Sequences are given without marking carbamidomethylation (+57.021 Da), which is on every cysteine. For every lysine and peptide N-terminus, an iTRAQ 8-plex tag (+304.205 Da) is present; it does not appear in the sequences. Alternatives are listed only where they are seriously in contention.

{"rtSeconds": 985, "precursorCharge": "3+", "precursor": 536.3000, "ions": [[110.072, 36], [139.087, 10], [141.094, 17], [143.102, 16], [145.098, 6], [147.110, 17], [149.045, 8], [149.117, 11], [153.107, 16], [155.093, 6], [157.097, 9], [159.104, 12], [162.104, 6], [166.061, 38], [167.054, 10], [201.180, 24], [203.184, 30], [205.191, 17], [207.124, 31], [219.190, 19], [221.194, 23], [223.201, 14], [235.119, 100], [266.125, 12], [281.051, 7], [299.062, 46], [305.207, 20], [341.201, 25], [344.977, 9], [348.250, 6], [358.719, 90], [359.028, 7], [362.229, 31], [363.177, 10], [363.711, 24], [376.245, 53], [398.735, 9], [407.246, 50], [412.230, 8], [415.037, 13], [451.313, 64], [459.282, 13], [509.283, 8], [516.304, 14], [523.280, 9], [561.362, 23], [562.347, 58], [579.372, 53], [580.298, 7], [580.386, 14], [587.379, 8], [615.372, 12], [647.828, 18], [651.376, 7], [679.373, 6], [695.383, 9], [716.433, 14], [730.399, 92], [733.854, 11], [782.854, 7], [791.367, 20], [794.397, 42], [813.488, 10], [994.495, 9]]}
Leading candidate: AM(+15.99)GVDPHQK
Assignment confidence: 99%
Mods: oxidation on M2
Chemical formula: C55[13C]14H115N19[15N]2O20S
Calculated mass: 1605.8758 Da
Precursor mass error: +1.5 ppm
Protein: Myozenin-1 (MYOZ1, Q4PS85)
Protein positions: 190-198
Protein's organism: Sus scrofa
Precursor neutral mass: 1605.878 Da
Order not shown by the fragments: none
Marked peaks: 110.072 = immonium H | 348.250 = a1 | 358.719 = y3++ | 363.177 = int PHQ | 376.245 = b1 | 398.735 = y4-NH3++ | 407.246 = y4++ | 451.313 = y1 | 459.282 = b2-CH4SO | 516.304 = b3-CH4SO | 523.280 = b2 | 561.362 = y2-H2O | 562.347 = y2-NH3 | 579.372 = y2 | 580.298 = b3 | 615.372 = b4-CH4SO | 651.376 = a4 | 679.373 = b4 | 716.433 = y3 | 730.399 = b5-CH4SO | 794.397 = b5 | 813.488 = y4

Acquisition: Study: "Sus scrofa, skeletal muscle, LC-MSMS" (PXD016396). Material from Sus scrofa domesticus was analysed. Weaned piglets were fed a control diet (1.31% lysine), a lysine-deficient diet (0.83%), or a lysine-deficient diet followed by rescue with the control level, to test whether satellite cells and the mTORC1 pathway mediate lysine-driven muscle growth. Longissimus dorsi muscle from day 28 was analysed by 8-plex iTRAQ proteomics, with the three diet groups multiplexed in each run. Cleavage enzyme: trypsin. Spectra were recorded on Orbitrap Fusion using HCD fragmentation.